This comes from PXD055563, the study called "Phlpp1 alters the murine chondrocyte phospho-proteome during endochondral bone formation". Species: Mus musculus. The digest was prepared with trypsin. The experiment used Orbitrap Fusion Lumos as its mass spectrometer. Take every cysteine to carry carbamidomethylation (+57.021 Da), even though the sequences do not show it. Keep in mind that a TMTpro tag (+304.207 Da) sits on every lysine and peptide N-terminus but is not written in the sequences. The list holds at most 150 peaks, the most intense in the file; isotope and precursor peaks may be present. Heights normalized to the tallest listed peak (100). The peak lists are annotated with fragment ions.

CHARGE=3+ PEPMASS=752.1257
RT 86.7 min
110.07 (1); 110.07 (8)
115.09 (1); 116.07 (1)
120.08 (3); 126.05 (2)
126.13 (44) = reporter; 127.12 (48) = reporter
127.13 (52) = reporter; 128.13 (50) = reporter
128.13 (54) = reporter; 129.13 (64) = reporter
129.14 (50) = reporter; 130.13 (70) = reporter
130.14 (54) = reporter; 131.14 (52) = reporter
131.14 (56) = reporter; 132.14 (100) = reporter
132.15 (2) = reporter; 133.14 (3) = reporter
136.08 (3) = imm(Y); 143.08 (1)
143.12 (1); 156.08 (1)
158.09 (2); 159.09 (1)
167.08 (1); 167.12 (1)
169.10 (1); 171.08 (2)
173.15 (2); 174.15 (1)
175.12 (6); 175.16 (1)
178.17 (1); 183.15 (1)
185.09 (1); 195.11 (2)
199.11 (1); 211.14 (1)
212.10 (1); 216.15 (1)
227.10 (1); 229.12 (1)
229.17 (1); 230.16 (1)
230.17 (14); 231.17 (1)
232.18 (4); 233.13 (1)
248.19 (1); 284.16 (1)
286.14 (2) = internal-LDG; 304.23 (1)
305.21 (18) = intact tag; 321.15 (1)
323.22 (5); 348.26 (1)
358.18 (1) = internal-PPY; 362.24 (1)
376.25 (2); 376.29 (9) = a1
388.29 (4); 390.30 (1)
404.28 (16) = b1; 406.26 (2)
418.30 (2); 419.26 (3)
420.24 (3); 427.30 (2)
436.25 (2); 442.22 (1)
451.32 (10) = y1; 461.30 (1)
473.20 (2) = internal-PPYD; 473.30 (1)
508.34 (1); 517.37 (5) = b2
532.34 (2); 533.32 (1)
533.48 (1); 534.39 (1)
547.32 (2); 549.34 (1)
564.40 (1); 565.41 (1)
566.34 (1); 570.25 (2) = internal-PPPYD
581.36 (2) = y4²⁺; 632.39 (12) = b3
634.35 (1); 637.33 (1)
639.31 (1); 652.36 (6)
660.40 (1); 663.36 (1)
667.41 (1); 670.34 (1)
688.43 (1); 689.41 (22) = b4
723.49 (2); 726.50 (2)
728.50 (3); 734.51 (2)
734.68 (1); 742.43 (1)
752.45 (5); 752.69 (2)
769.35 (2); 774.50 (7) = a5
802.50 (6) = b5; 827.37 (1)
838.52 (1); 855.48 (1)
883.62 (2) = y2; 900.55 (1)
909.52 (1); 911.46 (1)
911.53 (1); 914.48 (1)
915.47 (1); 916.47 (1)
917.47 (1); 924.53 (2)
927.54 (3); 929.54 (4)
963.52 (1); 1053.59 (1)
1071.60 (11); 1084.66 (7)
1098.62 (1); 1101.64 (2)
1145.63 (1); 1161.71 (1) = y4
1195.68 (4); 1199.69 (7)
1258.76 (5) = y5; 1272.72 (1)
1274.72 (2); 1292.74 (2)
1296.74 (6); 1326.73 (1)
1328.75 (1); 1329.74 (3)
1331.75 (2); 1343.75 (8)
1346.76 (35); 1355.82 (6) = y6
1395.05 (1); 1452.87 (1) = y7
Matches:
#1 VLDGIPPPYDKK (99%)
PTMs: only the fixed ones
Formula: C87[13C]21H175N17[15N]6O27
Monoisotopic mass: 2253.3554 Da
Mass error: -0.1 ppm
Bonds covered: 10 of 11